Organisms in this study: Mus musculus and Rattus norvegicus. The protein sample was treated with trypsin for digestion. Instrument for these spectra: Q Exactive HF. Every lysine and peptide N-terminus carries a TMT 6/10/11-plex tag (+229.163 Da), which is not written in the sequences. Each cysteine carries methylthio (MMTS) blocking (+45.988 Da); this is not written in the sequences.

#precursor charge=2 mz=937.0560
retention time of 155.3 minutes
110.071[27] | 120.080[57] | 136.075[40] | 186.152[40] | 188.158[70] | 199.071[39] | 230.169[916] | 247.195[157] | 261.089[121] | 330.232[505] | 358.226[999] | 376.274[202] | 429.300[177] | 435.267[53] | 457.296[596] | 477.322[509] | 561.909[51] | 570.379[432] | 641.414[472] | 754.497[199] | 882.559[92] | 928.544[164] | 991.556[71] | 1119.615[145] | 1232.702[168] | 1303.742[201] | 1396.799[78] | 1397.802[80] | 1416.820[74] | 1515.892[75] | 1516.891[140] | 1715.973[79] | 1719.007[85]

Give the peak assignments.
* 376.274 = y1
* 477.322 = y2
* 991.556 = y7
* 1119.615 = y8
* 1232.702 = y9
* 1303.742 = y10
* 1416.820 = y11
* 1515.892 = y12
* 358.226 = b1
* 457.296 = b2
* 570.379 = b3
* 641.414 = b4
* 754.497 = b5
* 882.559 = b6
* 1396.799 = b11
* 330.232 = a1
* 429.300 = a2
* 928.544 = precursor-NH3 2+
* 230.169 = tag ion
* 1397.802 = b11 isotope

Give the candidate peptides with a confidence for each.
1. QVLALQSQLADTK	99%

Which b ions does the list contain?
b1, b2, b3, b4, b5, b6 and b11.

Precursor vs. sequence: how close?
Since the calculated m/z is 937.0616, the error works out to -6.0 ppm.